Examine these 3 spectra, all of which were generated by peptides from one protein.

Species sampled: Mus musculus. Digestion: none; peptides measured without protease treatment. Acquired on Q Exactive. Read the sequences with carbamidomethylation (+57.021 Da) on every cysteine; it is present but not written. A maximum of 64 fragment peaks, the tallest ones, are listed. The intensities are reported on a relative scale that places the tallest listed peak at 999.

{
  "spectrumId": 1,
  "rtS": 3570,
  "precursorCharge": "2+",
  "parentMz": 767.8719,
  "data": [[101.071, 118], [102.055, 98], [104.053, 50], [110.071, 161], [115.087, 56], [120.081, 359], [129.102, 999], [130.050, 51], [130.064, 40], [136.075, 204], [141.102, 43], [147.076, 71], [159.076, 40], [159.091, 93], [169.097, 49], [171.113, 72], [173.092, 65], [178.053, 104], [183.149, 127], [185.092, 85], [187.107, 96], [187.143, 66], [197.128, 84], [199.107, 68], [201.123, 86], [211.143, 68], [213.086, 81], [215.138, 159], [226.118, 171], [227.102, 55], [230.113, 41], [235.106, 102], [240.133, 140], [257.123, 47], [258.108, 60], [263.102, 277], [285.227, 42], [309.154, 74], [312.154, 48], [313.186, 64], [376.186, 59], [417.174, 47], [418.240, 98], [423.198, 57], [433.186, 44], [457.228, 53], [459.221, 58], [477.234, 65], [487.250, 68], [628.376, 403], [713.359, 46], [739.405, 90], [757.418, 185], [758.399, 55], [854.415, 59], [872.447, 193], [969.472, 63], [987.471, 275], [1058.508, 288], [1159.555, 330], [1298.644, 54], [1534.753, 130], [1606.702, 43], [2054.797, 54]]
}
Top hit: FDITADDEPLGRVS
Assignment confidence: very high
Peak labels:
mz,ion
418.240,y4+
628.376,y6+ +PL
757.418,y7+ +E
872.447,y8+ +D
987.471,y9+ +D
1058.508,y10+ +A
1159.555,y11+ +T
263.102,b2+ +FD
376.186,b3+ +I
477.234,b4+ +T
187.107,y2-H2O+
739.405,y7-H2O+
459.221,b4-H2O+
235.106,a2+
102.055,immonium E
120.081,immonium F

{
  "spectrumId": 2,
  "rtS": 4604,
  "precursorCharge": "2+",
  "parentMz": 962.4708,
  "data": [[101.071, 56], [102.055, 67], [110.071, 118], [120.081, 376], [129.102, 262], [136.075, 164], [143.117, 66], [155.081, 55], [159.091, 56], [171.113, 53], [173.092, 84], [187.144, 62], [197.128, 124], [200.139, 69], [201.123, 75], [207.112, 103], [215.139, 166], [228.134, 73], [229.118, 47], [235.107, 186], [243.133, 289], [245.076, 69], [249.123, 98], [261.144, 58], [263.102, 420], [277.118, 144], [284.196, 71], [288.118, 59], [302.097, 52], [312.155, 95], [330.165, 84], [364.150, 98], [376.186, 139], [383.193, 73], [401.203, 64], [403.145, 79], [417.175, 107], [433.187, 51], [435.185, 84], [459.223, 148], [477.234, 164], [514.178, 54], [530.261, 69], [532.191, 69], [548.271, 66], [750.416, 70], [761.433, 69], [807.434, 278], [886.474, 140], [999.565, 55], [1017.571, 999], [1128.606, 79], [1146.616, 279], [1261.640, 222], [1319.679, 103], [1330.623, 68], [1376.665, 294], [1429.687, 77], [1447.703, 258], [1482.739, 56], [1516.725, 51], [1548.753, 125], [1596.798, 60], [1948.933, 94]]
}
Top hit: FDITADDEPLGRVSFEL
Assignment confidence: very high
Peak labels:
mz,ion
261.144,y2+ +EL
750.416,y6+
807.434,y7+ +G
1017.571,y9+ +PL
1146.616,y10+ +E
1261.640,y11+ +D
1376.665,y12+ +D
1447.703,y13+ +A
1548.753,y14+ +T
263.102,b2+ +FD
376.186,b3+ +I
477.234,b4+ +T
548.271,b5+ +A
1330.623,b12+
1429.687,b13+ +V
1516.725,b14+ +S
243.133,y2-H2O+
999.565,y9-H2O+
1128.606,y10-H2O+
459.223,b4-H2O+
530.261,b5-H2O+
235.107,a2+
143.117,int(LG-CO)
155.081,int(TA-H2O)
171.113,int(LG)
173.092,int(TA)
187.144,int(IT-CO)
197.128,int(IT-H2O)
201.123,int(DI-CO)
215.139,int(IT)
229.118,int(DI)
245.076,int(DE)
249.123,int(FE-CO)
277.118,int(FE)
288.118,int(TAD)
302.097,int(ADD)
312.155,int(DIT-H2O)
330.165,int(DIT)
364.150,int(SFE)
401.203,int(DITA)
403.145,int(TADD)
102.055,immonium E
120.081,immonium F

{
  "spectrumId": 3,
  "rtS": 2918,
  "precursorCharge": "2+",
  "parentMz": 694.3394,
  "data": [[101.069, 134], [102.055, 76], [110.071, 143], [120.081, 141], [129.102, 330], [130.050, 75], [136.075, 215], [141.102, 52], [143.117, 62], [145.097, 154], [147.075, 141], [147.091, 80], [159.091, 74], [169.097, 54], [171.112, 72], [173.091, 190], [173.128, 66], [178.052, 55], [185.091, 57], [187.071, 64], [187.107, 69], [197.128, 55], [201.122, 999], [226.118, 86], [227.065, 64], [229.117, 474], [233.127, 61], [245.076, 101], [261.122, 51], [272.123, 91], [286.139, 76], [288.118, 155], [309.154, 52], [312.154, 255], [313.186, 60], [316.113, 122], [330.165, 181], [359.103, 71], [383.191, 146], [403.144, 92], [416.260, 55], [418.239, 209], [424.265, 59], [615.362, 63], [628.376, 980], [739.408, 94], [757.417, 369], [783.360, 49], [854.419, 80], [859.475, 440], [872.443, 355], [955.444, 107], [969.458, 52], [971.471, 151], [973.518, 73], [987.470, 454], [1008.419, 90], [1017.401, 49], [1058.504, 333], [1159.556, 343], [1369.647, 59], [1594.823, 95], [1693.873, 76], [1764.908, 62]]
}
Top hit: DITADDEPLGRVS
Assignment confidence: very high
Peak labels:
mz,ion
418.239,y4+
628.376,y6+ +PL
757.417,y7+ +E
872.443,y8+ +D
987.470,y9+ +D
1058.504,y10+ +A
1159.556,y11+ +T
229.117,b2+ +DI
330.165,b3+ +T
187.107,y2-H2O+
739.408,y7-H2O+
969.458,y9-H2O+
312.154,b3-H2O+
383.191,b4-H2O+
201.122,a2+
143.117,int(LG-CO)
145.097,int(TA-CO)
171.112,int(LG)
173.091,int(TA)
187.071,int(AD)
227.065,int(DE-H2O)
245.076,int(DE)
288.118,int(TAD)
403.144,int(TADD)
424.265,int(PLGR)
102.055,immonium E

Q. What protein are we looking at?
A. Peptidyl-prolyl cis-trans isomerase A (Ppia, P17742).

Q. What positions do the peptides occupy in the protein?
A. FDITADDEPLGRVS (8-21), FDITADDEPLGRVSFEL (8-24), DITADDEPLGRVS (9-21).

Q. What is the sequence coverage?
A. 10%, that is 17 of 164 residues.